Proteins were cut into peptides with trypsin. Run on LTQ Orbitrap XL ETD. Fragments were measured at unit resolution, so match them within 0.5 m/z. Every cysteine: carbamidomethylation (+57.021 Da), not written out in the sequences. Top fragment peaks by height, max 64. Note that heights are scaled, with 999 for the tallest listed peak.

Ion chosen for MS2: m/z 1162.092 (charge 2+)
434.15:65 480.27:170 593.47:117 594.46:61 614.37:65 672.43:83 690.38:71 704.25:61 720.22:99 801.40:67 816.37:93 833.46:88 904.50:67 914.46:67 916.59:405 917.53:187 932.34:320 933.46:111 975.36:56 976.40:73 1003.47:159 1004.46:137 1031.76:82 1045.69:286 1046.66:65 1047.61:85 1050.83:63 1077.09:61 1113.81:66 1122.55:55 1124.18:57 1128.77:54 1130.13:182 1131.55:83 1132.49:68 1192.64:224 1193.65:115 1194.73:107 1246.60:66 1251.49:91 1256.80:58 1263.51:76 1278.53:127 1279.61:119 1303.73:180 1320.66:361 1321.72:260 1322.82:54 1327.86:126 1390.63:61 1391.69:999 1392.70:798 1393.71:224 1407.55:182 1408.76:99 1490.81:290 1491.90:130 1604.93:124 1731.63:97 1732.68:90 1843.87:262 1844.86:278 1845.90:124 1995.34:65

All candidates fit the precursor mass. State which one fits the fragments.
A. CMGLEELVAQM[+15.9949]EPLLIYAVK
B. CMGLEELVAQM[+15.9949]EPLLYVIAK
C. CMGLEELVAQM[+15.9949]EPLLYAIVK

Choice A, CMGLEELVAQM[+15.9949]EPLLIYAVK. b and y ion matches: 17 for A, 15 for B and 15 for C.

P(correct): 99%
Ion assignments: 480.27 = y4, 593.47 = y5 +I, 916.59 = y8 +PLL, 1045.69 = y9 +E, 1192.64 = y10 +M[+15.9949], 1320.66 = y11 +Q, 1391.69 = y12 +A, 1490.81 = y13 +V, 720.22 = b6, 833.46 = b7 +L, 932.34 = b8 +V, 1003.47 = b9 +A, 1131.55 = b10 +Q, 1278.53 = b11 +M[+15.9949], 1407.55 = b12 +E, 1843.87 = b16, 801.40 = y7-H2O, 1303.73 = y11-NH3, 914.46 = b8-H2O, 1390.63 = b12-NH3, 434.15 = a4, 904.50 = a8, 975.36 = a9, 594.46 = y5 M+1, 917.53 = y8 M+1, 933.46 = b8 M+1, 1046.66 = y9 M+1, 1132.49 = b10 M+1, 1193.65 = y10 M+1, 1279.61 = b11 M+1, 1321.72 = y11 M+1, 1392.70 = y12 M+1, 1491.90 = y13 M+1, 1844.86 = b16 M+1